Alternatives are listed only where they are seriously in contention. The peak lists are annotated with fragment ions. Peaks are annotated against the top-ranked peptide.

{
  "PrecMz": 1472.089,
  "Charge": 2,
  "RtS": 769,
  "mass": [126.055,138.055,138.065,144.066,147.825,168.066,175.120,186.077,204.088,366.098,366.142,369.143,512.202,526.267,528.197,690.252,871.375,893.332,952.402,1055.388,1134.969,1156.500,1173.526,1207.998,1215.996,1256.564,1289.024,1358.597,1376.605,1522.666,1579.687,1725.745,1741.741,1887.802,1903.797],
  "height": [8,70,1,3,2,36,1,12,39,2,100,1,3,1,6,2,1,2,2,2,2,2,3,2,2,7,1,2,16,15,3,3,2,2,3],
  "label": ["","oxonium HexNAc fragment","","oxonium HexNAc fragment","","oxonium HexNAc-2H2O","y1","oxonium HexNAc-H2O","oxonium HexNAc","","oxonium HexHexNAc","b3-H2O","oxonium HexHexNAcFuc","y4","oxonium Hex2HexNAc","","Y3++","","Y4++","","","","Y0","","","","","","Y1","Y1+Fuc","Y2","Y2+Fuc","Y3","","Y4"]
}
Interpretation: EEQFN(HexNAc4Hex5Fuc1)STYR picked at isotope +1 - 90%
Mods: an N-glycan of composition HexNAc4Hex5Fuc1 on N5
Elemental formula: C118H184N18O68
Matched intensity: 90%
Source protein: Immunoglobulin heavy constant gamma 4 (IGHG4, P01861)
Protein positions: 173-181
Taxon: Homo sapiens
Measured neutral mass: 2942.163 Da (M+1 peak)

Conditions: Sample origin: Homo sapiens. Sample conditions: material: blood plasma, purified IgG; clinical group: prostate carcinoma; extract: HILIC N-glycopeptide enrichment. The protease here was trypsin. Mass spectrometer: Orbitrap Fusion Lumos. Fragmentation method: HCD.